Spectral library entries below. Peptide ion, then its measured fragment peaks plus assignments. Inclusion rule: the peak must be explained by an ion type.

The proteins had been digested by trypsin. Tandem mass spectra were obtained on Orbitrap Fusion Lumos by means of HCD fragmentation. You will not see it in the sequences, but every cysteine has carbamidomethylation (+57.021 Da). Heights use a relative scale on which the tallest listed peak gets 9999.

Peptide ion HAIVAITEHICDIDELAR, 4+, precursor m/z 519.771
[110.072,3845] [Imm-H]
[175.120,2622] [y1]
[209.104,4562] [b2]
[246.156,2387] [y2]
[304.178,1036] [b3-H2O]
[322.188,2881] [b3]
[359.241,4175] [y3]
[368.157,1123] [internal-TEH]
[421.259,2205] [b4]
[486.768,1588] [b9++]
[488.285,4632] [y4]
[492.296,5429] [b5]
[543.310,1397] [b10++]
[585.300,960] [y5-H2O]
[603.311,9999] [y5]
[680.839,7629] [b12++]
[736.344,1951] [y12++]
[794.894,917] [b14++]
[991.453,1064] [y8]
Certainty: 99%